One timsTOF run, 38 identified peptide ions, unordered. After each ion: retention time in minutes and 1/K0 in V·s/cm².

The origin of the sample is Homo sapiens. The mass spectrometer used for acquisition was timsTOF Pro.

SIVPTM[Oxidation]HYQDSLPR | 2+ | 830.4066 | 44.0 min | 1.048
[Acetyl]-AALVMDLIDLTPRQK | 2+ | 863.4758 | 96.7 min | 1.128
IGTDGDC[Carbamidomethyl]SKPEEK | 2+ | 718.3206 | 15.6 min | 0.949
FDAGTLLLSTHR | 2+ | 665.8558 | 58.4 min | 1.022
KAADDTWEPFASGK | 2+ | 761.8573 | 44.0 min | 1.035
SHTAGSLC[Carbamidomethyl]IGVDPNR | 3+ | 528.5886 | 37.1 min | 0.830
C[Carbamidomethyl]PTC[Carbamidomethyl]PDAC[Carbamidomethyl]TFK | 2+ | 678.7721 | 31.6 min | 0.946
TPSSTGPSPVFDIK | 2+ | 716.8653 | 52.8 min | 0.980
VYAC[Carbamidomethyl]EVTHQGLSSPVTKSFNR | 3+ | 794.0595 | 44.6 min | 0.991
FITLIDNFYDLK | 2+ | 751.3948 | 93.3 min | 1.050
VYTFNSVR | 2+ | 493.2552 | 36.9 min | 0.867
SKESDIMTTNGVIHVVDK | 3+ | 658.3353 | 47.5 min | 0.935
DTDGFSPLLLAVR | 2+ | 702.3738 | 87.5 min | 0.977
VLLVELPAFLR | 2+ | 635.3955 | 98.4 min | 0.939
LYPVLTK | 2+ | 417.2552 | 41.1 min | 0.785
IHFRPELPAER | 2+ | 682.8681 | 38.6 min | 0.973
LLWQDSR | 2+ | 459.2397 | 42.1 min | 0.817
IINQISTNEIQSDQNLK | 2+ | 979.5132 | 50.5 min | 1.154
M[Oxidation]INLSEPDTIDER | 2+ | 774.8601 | 50.1 min | 1.022
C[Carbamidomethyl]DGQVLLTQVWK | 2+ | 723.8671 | 68.8 min | 1.005
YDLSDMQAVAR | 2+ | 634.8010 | 53.7 min | 0.935
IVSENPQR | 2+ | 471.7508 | 15.3 min | 0.809
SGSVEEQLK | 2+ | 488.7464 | 21.9 min | 0.831
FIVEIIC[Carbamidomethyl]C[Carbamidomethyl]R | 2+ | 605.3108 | 67.9 min | 0.913
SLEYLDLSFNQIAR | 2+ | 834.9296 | 84.1 min | 1.067
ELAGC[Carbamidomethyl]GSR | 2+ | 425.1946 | 4.0 min | 0.776
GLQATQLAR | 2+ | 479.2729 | 30.3 min | 0.843
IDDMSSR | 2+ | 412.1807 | 14.0 min | 0.776
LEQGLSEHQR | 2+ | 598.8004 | 16.2 min | 0.921
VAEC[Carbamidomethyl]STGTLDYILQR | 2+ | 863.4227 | 64.7 min | 1.100
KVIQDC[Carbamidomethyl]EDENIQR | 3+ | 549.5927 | 25.3 min | 0.791
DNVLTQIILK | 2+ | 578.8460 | 77.7 min | 0.895
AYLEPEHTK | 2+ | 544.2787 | 18.8 min | 0.875
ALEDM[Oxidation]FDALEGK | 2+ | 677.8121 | 61.1 min | 0.977
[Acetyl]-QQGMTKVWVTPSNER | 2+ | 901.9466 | 72.6 min | 1.110
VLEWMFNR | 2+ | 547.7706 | 69.3 min | 0.872
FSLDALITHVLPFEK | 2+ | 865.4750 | 102.0 min | 1.153
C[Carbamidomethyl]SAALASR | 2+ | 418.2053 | 11.9 min | 0.774